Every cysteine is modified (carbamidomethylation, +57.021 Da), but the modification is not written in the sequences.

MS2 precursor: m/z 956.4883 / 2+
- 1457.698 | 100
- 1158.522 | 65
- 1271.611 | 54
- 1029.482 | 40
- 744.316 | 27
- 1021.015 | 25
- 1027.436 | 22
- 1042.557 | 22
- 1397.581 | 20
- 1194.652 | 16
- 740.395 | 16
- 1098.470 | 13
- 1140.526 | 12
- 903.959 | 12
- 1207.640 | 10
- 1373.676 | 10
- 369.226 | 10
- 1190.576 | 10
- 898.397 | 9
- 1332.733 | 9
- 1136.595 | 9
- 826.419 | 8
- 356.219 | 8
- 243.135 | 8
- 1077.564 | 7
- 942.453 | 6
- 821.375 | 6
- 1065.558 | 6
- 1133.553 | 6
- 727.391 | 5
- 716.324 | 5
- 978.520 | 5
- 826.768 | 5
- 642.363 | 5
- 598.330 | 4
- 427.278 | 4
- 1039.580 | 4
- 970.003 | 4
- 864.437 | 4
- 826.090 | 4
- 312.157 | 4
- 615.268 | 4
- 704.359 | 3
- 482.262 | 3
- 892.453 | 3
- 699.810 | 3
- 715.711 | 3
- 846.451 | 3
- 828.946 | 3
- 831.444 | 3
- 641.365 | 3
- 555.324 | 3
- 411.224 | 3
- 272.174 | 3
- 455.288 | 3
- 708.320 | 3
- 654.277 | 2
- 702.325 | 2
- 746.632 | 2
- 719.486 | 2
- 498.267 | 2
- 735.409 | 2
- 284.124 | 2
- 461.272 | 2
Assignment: LELVWIESSDLEEPPR
Certainty: 99%
Chemical formula: C86H134N20O29; Theoretical neutral mass: 1910.9626 Da; Mass error: -0.3 ppm; Bond coverage: 11 of 15; Source protein: CTP synthase (BN1205_105030, B6KVB6); Location: 399-414
Annotation:
- 1457.698 | 100 = y12+
- 1158.522 | 65 = y10+
- 1271.611 | 54 = y11+
- 1029.482 | 40 = y9+
- 744.316 | 27 = n/a
- 1021.015 | 25 = n/a
- 1027.436 | 22 = n/a
- 1042.557 | 22 = n/a
- 1397.581 | 20 = n/a
- 1194.652 | 16 = n/a
- 740.395 | 16 = y6+
- 1098.470 | 13 = n/a
- 1140.526 | 12 = y10-H2O+
- 903.959 | 12 = n/a
- 1207.640 | 10 = n/a
- 1373.676 | 10 = n/a
- 369.226 | 10 = y3+
- 1190.576 | 10 = n/a
- 898.397 | 9 = n/a
- 1332.733 | 9 = n/a
- 1136.595 | 9 = n/a
- 826.419 | 8 = y14-H2O++
- 356.219 | 8 = b3+
- 243.135 | 8 = b2+
- 1077.564 | 7 = n/a
- 942.453 | 6 = y8+
- 821.375 | 6 = n/a
- 1065.558 | 6 = n/a
- 1133.553 | 6 = n/a
- 727.391 | 5 = n/a
- 716.324 | 5 = n/a
- 978.520 | 5 = n/a
- 826.768 | 5 = n/a
- 642.363 | 5 = n/a
- 598.330 | 4 = n/a
- 427.278 | 4 = n/a
- 1039.580 | 4 = n/a
- 970.003 | 4 = n/a
- 864.437 | 4 = n/a
- 826.090 | 4 = n/a
- 312.157 | 4 = n/a
- 615.268 | 4 = n/a
- 704.359 | 3 = n/a
- 482.262 | 3 = n/a
- 892.453 | 3 = n/a
- 699.810 | 3 = n/a
- 715.711 | 3 = n/a
- 846.451 | 3 = n/a
- 828.946 | 3 = n/a
- 831.444 | 3 = n/a
- 641.365 | 3 = b5+
- 555.324 | 3 = n/a
- 411.224 | 3 = n/a
- 272.174 | 3 = y2+
- 455.288 | 3 = b4+
- 708.320 | 3 = n/a
- 654.277 | 2 = n/a
- 702.325 | 2 = n/a
- 746.632 | 2 = n/a
- 719.486 | 2 = n/a
- 498.267 | 2 = y4+
- 735.409 | 2 = n/a
- 284.124 | 2 = n/a
- 461.272 | 2 = n/a

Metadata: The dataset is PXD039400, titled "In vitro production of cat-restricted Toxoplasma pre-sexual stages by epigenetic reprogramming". Species listed for the study: Homo sapiens and Toxoplasma gondii RH. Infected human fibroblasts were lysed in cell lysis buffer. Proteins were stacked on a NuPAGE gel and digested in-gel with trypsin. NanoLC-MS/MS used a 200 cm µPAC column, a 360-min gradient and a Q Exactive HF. Peptides were produced with trypsin as the protease. Acquisition was done on Q Exactive HF.